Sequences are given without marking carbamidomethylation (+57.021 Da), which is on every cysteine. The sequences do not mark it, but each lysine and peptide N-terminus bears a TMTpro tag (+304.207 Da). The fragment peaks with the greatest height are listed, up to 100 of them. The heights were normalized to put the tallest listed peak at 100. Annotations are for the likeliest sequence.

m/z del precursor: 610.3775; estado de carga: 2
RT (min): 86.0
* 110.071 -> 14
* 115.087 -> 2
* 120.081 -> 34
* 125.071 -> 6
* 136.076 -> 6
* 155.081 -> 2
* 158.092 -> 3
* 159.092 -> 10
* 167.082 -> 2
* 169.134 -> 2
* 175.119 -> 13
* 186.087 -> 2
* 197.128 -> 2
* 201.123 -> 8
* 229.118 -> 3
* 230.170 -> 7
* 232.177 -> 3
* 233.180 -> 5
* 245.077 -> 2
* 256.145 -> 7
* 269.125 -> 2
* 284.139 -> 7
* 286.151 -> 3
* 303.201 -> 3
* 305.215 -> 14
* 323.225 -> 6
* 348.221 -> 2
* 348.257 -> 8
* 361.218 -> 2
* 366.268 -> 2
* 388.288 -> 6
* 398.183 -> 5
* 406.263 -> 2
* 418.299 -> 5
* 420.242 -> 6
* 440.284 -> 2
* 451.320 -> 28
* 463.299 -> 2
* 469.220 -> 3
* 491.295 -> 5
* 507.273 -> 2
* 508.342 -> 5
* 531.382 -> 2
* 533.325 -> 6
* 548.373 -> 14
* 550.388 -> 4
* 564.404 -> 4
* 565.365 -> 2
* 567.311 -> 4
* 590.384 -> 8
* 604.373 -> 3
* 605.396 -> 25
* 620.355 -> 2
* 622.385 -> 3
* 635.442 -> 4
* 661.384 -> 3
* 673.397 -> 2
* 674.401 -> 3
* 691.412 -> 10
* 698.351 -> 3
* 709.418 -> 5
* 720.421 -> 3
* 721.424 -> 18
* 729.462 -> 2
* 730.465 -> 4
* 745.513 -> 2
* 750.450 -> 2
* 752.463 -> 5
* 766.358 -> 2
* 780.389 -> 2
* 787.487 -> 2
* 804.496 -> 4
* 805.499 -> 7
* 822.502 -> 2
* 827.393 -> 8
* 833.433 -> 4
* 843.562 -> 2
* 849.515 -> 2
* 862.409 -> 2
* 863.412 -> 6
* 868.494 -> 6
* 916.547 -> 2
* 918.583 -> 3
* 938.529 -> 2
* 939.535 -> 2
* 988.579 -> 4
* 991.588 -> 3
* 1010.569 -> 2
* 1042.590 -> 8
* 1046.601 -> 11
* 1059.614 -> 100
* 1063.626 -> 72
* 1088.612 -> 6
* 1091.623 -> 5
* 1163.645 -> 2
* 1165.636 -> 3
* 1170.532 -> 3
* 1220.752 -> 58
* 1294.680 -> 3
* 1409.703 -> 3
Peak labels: 158.092 -> y1-NH3+; 159.092 -> W immonium; 175.119 -> y1+; 286.151 -> y2-NH3+; 305.215 -> intact tag; 463.299 -> a1+; 491.295 -> b1+; 604.373 -> b2+; 673.397 -> b3-H2O+; 691.412 -> b3+; 729.462 -> y6+; 804.496 -> b4+
Likeliest peptide: WLSLLQR
Estimated confidence: 0.90
Other contenders: nothing close
Modifications: only the fixed ones
Chemical formula: C51[13C]7H95N13[15N]2O13
Calculated monoisotopic mass: 1218.7409 Da
Precursor error: -0.4 ppm
Bond coverage: 5 of 6
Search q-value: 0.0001
Protein: Rho GTPase-activating protein 20 (Arhgap20, Q6REY9)
Measured neutral mass: 1218.740 Da
Residues whose order the peaks leave open: L5-Q6

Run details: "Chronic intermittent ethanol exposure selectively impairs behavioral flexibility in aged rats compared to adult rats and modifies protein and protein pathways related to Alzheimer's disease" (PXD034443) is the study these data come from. The sample under study is from Rattus norvegicus. Conditions of this sample: material: hippocampus; time: aged (70 weeks old at start); tmt mix: ethanol gavage and water gavage rats; fraction: 3. The protein sample was treated with trypsin for digestion. Mass spectrometer: Q Exactive HF.